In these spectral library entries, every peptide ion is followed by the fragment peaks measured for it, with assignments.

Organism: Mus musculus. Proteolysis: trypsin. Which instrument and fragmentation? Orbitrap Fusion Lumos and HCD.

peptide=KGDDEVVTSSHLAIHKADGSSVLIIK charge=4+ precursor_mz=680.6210
260.20	47 (y2)
565.84	38 (y11 2+)
573.30	67 (b16 3+)
578.27	42 (b11 2+)
596.98	36 (b17 3+)
634.81	22 (b12 2+)
635.32	36 (b18 3+)
644.29	54 (b6)
645.30	20
670.33	34 (b13 2+)
670.82	21
672.35	24
676.11	24 (precursor-H2O 4+)
676.37	76 (precursor-NH3 4+)
676.62	63 (precursor-NH3 4+ M+1)
676.87	87 (precursor-NH3 4+ M+2)
726.43	32 (y14 2+)
736.04	22
739.37	19
739.70	29
743.36	45 (b7)
745.37	64 (b22 3+)
777.39	24
783.06	58 (b23 3+)
783.41	57
783.55	19
795.40	34 (b15 2+)
816.51	37 (y8)
864.46	29 (y25 3+)
895.50	21
931.54	53 (y9)
938.54	31 (y18 2+)
989.06	49 (y19 2+)
1000.46	19 (b10-H2O)
1002.58	100 (y10)
1018.47	31 (b10)
1038.59	22 (y20 2+)
1174.09	19 (b23 2+)
1174.61	22
1175.10	24
Reliability: high, 99%